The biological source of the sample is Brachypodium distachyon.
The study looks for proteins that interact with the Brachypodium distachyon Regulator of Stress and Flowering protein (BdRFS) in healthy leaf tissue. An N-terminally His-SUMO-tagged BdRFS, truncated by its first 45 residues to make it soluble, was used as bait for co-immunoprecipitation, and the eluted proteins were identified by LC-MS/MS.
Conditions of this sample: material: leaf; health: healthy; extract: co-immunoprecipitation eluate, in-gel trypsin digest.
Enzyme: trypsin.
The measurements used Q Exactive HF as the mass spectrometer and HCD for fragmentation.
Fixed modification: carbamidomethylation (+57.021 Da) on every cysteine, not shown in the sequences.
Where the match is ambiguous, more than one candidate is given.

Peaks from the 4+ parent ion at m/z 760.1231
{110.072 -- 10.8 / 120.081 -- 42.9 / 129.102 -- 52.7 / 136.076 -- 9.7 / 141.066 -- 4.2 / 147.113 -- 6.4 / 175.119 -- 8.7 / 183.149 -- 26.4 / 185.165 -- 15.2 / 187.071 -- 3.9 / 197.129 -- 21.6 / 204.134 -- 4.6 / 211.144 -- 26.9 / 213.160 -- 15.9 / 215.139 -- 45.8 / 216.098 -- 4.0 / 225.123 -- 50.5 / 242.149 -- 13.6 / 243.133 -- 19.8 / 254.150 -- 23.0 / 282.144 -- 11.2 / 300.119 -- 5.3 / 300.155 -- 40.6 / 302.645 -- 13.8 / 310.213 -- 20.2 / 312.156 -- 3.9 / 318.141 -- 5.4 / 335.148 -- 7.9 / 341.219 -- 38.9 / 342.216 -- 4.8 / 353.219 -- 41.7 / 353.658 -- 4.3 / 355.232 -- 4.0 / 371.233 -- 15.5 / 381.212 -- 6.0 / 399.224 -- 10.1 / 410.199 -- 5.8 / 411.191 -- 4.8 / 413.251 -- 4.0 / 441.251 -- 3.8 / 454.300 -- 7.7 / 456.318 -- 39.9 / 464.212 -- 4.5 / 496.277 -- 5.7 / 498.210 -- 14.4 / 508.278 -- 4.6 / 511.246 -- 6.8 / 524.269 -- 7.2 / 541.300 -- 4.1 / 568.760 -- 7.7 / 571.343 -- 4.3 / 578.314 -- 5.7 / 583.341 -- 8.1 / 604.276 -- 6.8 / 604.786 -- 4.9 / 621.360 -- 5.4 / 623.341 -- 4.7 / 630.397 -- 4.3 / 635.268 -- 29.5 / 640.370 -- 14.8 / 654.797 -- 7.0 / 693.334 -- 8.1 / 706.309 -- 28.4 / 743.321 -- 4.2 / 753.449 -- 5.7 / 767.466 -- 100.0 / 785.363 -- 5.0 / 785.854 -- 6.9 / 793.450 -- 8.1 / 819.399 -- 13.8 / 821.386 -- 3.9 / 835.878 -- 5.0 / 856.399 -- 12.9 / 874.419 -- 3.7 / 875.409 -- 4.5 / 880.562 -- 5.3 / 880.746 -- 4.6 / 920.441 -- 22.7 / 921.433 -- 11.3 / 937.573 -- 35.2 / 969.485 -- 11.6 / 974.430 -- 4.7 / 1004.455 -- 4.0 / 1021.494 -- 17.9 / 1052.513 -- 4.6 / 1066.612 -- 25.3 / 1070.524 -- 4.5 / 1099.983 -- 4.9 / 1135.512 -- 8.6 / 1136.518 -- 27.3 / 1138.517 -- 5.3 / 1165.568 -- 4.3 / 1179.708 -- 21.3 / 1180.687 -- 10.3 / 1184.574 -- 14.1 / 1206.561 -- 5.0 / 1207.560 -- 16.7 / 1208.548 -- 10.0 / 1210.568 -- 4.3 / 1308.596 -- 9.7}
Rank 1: ELGVPIVMHDYLTGGFTAN(+0.98)TTLAHYCR
Match confidence: 99%
Modified residues: deamidation on N19
Calculated mass: 3036.4474 Da
Matched intensity: 43%
Backbone bonds with an ion: 18 of 26
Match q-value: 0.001
Precursor neutral mass: 3036.463 Da
Stretches of unproven order: E1-L2, I6-M8, H9-L12, G14-F16
Fragment ions: 110.072 is immonium H, 120.081 is immonium F, 136.076 is immonium Y, 175.119 is y1+, 215.139 is a2+, 216.098 is TGG internal, 225.123 is b2-H2O+, 243.133 is b2+, 254.150 is GVP internal, 282.144 is b3-H2O+, 300.155 is b3+, 310.213 is VPI internal, 318.141 is y4++, 335.148 is y2+, 353.658 is y5++, 381.212 is b4-H2O+, 399.224 is b4+, 410.199 is y6++, 441.251 is PIVM internal, 496.277 is b5+, 498.210 is y3+, 511.246 is y8++, 568.760 is y9++, 578.314 is PIVMH internal, 604.276 is y10++, 635.268 is y4+, 654.797 is y11++, 693.334 is PIVMHD internal, 706.309 is y5+, 785.363 is y14++, 819.399 is y6+, 835.878 is y15++, 920.441 is y7+, 1004.455 is y8-NH3+, 1021.494 is y8+, 1099.983 is y19++, 1136.518 is y9+, 1206.561 is y21-NH3++, 1207.560 is y10+, 1308.596 is y11+